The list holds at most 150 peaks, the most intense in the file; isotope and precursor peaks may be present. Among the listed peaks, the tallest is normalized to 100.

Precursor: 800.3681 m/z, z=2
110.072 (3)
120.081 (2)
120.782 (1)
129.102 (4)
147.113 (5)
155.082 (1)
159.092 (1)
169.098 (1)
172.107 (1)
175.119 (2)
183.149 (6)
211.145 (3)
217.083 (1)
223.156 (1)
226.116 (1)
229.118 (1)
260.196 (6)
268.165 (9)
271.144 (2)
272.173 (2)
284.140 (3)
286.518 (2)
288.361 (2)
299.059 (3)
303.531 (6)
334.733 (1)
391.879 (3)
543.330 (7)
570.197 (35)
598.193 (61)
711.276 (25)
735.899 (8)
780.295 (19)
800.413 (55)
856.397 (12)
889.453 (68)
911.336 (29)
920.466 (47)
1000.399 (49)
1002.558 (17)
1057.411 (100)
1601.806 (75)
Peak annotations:
H immonium: 110.072
y1-H2O: 129.102
y1: 147.113
internal-GP: 155.082
W immonium: 159.092
internal-TD: 217.083
y2: 260.196
internal-PW: 284.140
y4: 543.330
a5: 570.197
b5: 598.193
b6: 711.276
b7-H2O: 780.295
y8: 889.453
b8-H2O: 911.336
b9: 1000.399
y9: 1002.558
b10: 1057.411
ID: C(pyrocam)TTDHISMAGPWLK - less likely, 35%

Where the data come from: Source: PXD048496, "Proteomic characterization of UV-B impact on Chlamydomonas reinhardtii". Sample organism: Chlamydomonas reinhardtii. Experimental condition: material: cells, membrane-enriched pellet; treatment: control (UV-B blocked); time: 16 h; medium: High Salt Medium. Digestion of the proteins employed trypsin. Instrument of acquisition: Q Exactive HF.